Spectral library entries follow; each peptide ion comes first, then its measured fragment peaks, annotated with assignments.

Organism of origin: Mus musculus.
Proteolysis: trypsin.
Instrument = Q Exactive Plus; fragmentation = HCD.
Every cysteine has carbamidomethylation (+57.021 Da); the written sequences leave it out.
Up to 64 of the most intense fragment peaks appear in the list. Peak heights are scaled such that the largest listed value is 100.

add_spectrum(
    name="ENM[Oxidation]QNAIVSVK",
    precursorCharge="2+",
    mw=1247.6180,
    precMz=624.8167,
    mz_values=[87.056, 97.730, 101.071, 102.055, 110.071, 112.087, 120.081, 129.066, 129.102, 130.086, 136.076, 141.066, 147.112, 158.092, 167.054, 173.128, 175.119, 185.164, 201.123, 205.064, 221.084, 225.042, 226.082, 234.145, 235.144, 239.094, 246.181, 254.150, 263.139, 272.170, 295.103, 299.062, 318.147, 323.207, 333.214, 341.218, 351.203, 373.118, 398.240, 404.213, 432.279, 466.770, 467.268, 545.366, 606.821, 616.399, 645.368, 686.254, 730.445, 758.355, 818.452, 822.297, 835.470, 841.476, 855.408, 858.496, 865.369, 866.371, 887.427, 930.370, 1036.445, 1047.505, 1048.495, 1119.494],
    intensity_values=[11, 28, 18, 25, 38, 10, 13, 11, 100, 40, 49, 11, 76, 12, 12, 33, 53, 10, 21, 27, 18, 35, 13, 16, 26, 62, 15, 11, 18, 11, 26, 24, 21, 16, 58, 50, 10, 17, 70, 12, 38, 13, 13, 21, 18, 15, 14, 21, 29, 10, 10, 13, 10, 10, 15, 12, 13, 19, 15, 22, 18, 14, 10, 10],
    ann=["immonium N", "", "immonium Q", "a_1", "", "", "", "", "y_1-H2O", "y_1-NH3", "", "", "y_1", "", "", "", "", "", "", "", "", "", "b_2-H2O", "", "", "", "y_2", "", "", "", "", "", "", "", "y_3", "", "", "b_3-H2O", "NAIV internal", "", "y_4", "", "", "y_5", "", "y_6", "", "b_6-H2O", "y_7", "", "", "", "", "y_8-NH3", "", "y_8", "", "", "", "", "", "", "", ""]
)
Chance of being right: 99%

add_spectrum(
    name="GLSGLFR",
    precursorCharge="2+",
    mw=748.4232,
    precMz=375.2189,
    mz_values=[55.055, 56.050, 60.045, 64.370, 69.070, 70.066, 72.081, 74.060, 84.045, 84.081, 86.097, 88.040, 90.055, 95.049, 97.065, 97.729, 101.060, 102.055, 104.053, 110.071, 112.087, 113.060, 115.076, 120.081, 123.080, 129.102, 130.065, 130.086, 132.081, 136.075, 143.118, 147.113, 158.092, 159.091, 169.085, 170.060, 171.113, 175.119, 185.164, 197.128, 201.123, 203.102, 231.097, 233.164, 235.107, 258.145, 261.158, 265.143, 298.656, 305.159, 312.177, 322.186, 358.210, 359.191, 360.140, 435.270, 459.246, 463.219, 492.291, 561.318, 562.304, 579.323, 589.306, 596.303],
    intensity_values=[5, 3, 5, 2, 2, 14, 38, 3, 6, 16, 100, 3, 3, 3, 4, 4, 3, 3, 3, 16, 2, 2, 3, 26, 2, 8, 4, 5, 5, 6, 68, 8, 4, 13, 4, 14, 14, 22, 3, 2, 3, 2, 3, 3, 2, 5, 2, 2, 4, 5, 3, 8, 3, 3, 2, 6, 5, 3, 12, 2, 2, 46, 5, 3],
    ann=["", "", "immonium S", "", "", "", "", "", "", "", "immonium L/I", "", "", "", "", "", "", "", "", "", "immonium R-NH3", "", "", "immonium F", "", "", "", "", "", "", "a_2", "", "y_1-NH3", "", "", "", "b_2", "y_1", "", "", "LS internal", "", "", "LF-CO internal", "", "b_3", "LF internal", "", "", "y_2-NH3", "", "y_2", "", "", "", "y_3", "", "", "y_4", "y_5-H2O", "", "y_5", "", ""]
)
Chance of being right: 98%

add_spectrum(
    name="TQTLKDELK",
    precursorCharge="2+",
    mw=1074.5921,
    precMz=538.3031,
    mz_values=[84.045, 84.081, 86.097, 101.071, 102.055, 110.071, 119.081, 129.066, 129.102, 130.086, 131.118, 136.075, 147.112, 173.128, 175.119, 186.087, 187.144, 195.075, 202.118, 204.134, 209.139, 212.102, 213.086, 230.113, 237.135, 242.150, 242.185, 246.180, 260.196, 301.056, 313.150, 331.160, 334.150, 352.161, 371.230, 373.173, 389.239, 423.750, 458.263, 469.767, 470.262, 472.248, 478.771, 479.267, 486.255, 486.879, 487.780, 498.774, 504.266, 511.778, 529.298, 569.293, 587.303, 600.332, 632.360, 681.353, 687.364, 700.385, 745.444, 798.397, 816.409, 828.476, 833.447, 846.491],
    intensity_values=[23, 79, 92, 13, 14, 27, 77, 7, 100, 43, 9, 15, 78, 6, 17, 7, 7, 31, 9, 13, 8, 14, 9, 78, 12, 7, 6, 7, 41, 7, 11, 17, 9, 9, 13, 7, 11, 7, 8, 6, 7, 7, 12, 20, 14, 9, 7, 6, 23, 14, 17, 6, 13, 13, 30, 9, 8, 14, 28, 6, 15, 6, 8, 91],
    ann=["immonium E-H2O", "immonium K-NH3", "immonium L/I", "immonium Q", "immonium E", "", "", "", "y_1-H2O", "y_1-NH3", "", "", "y_1", "", "", "", "", "", "a_2", "", "", "b_2-H2O", "b_2-NH3", "b_2", "", "", "y_2-H2O", "", "y_2", "", "b_3-H2O", "b_3", "", "", "y_3-H2O", "KDE internal", "y_3", "y_7++", "TLKD internal", "", "", "", "y_8-H2O++", "y_8-NH3++", "y_4-H2O", "", "y_8++", "", "y_4", "", "precursor-H2O++", "", "", "", "y_5", "", "b_6", "", "y_6", "b_7-H2O", "b_7", "y_7-H2O", "", "y_7"]
)
Chance of being right: 99%

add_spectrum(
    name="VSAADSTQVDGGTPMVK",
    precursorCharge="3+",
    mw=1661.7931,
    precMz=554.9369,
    mz_values=[115.086, 120.081, 129.066, 129.102, 130.086, 136.075, 147.112, 155.081, 157.097, 157.133, 159.076, 159.112, 169.097, 173.092, 173.128, 175.107, 175.120, 183.112, 187.107, 187.143, 197.128, 201.087, 201.123, 203.102, 212.103, 215.138, 229.099, 230.113, 240.134, 246.181, 258.108, 258.145, 291.166, 292.168, 298.637, 328.168, 329.181, 345.140, 432.259, 444.208, 454.247, 454.741, 474.274, 520.251, 545.336, 546.292, 546.796, 589.306, 620.306, 649.318, 681.334, 689.365, 690.358, 760.347, 761.385, 786.376, 804.390, 810.438, 868.448, 894.440, 903.459, 907.487, 995.458, 996.461],
    intensity_values=[13, 58, 19, 91, 54, 61, 58, 15, 19, 18, 18, 31, 22, 21, 30, 14, 33, 18, 38, 34, 20, 24, 22, 17, 18, 19, 28, 27, 28, 30, 17, 14, 23, 25, 33, 25, 16, 23, 19, 27, 35, 16, 93, 15, 21, 23, 43, 16, 14, 13, 16, 67, 45, 16, 23, 26, 100, 28, 20, 18, 38, 37, 13, 14],
    ann=["", "", "", "y_1-H2O", "y_1-NH3", "", "y_1", "", "", "", "", "a_2", "b_2-H2O", "", "", "", "", "", "b_2", "", "", "", "", "", "SAA-H2O internal", "", "", "SAA internal", "b_3-H2O", "y_2", "AAD internal", "b_3", "", "", "", "PMV internal", "b_4", "SAAD internal", "", "b_5", "", "", "y_4", "", "", "", "", "", "", "", "", "y_7", "", "b_8", "", "y_8-H2O", "y_8", "", "", "", "y_9", "", "", ""]
)
Chance of being right: 99%

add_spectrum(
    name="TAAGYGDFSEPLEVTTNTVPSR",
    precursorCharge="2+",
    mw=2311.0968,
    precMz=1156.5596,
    mz_values=[168.065, 173.091, 175.118, 176.319, 186.074, 203.864, 204.086, 215.139, 219.326, 244.093, 283.139, 301.150, 318.144, 331.223, 336.118, 342.176, 359.203, 366.140, 375.167, 393.138, 436.221, 439.256, 452.184, 458.271, 464.174, 515.206, 559.320, 618.248, 636.259, 673.365, 765.314, 774.404, 809.315, 850.327, 852.348, 867.362, 875.456, 974.524, 981.392, 1103.584, 1104.557, 1148.592, 1216.657, 1296.693, 1313.703, 1442.748, 1513.849, 1529.781, 1676.844, 1791.870, 1848.874, 2068.992],
    intensity_values=[9, 3, 9, 1, 2, 2, 18, 2, 2, 3, 3, 4, 2, 2, 2, 2, 46, 4, 2, 3, 2, 2, 2, 7, 2, 2, 3, 2, 7, 7, 3, 8, 3, 2, 2, 2, 27, 20, 3, 13, 4, 2, 3, 3, 100, 20, 2, 31, 17, 8, 21, 3],
    ann=["", "b_2", "y_1", "", "", "", "", "", "", "", "b_4-H2O", "b_4", "", "", "YGD internal", "y_3-NH3", "y_3", "", "", "GYGD internal", "", "PLEV internal", "", "y_4", "", "", "y_5", "b_7-H2O", "b_7", "y_6", "b_8-H2O", "y_7", "", "", "b_9-H2O", "", "y_8", "y_9", "b_10-H2O", "", "", "", "y_11", "y_12-NH3", "y_12", "y_13", "", "y_14", "y_15", "y_16", "y_17", "y_19"]
)
Chance of being right: 99%